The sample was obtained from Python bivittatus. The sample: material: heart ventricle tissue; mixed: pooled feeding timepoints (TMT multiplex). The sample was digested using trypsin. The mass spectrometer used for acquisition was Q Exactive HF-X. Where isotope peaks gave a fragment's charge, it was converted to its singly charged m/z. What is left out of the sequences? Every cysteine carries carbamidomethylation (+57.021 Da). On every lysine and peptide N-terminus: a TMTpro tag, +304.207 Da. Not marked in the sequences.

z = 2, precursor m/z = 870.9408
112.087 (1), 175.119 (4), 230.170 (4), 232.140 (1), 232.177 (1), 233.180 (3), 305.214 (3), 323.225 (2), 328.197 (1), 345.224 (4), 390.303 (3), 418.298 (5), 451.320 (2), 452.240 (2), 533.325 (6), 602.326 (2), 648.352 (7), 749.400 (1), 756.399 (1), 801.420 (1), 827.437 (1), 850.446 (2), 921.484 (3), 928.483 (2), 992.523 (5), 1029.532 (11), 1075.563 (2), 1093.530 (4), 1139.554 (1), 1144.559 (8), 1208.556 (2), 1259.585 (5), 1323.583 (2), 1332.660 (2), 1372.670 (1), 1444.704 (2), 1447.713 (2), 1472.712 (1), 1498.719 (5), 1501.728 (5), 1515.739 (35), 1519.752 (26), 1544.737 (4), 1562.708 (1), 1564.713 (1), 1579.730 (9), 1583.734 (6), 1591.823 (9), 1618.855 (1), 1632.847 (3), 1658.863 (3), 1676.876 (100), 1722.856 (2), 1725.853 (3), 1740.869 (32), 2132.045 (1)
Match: LDDTTAAM[Oxidation]QELGR
Certainty: 90%
Calculated monoisotopic mass: 1739.8685 Da
Precursor error: -0.8 ppm
Explained intensity: 34%
Neutral mass: 1739.867 Da
Explained peaks: y1 (175.119); y2 (232.140); y3 (345.224); y5 (602.326); y10 (1093.530); y11 (1208.556); y12 (1323.583); b1 (418.298); b2 (533.325); b3 (648.352); b4 (749.400); b5 (850.446); b6 (921.484); b7 (992.523); b8 (1139.554); y3-NH3 (328.197); y7-CH4SO (756.399); y8-CH4SO (827.437); y9-CH4SO (928.483); y10-CH4SO (1029.532); y11-CH4SO (1144.559); y12-CH4SO (1259.585); b8-CH4SO (1075.563); b10-CH4SO (1332.660); a1 (390.303); prec (1740.869); Imm-R-NH3 (112.087); cleaved tag (305.214)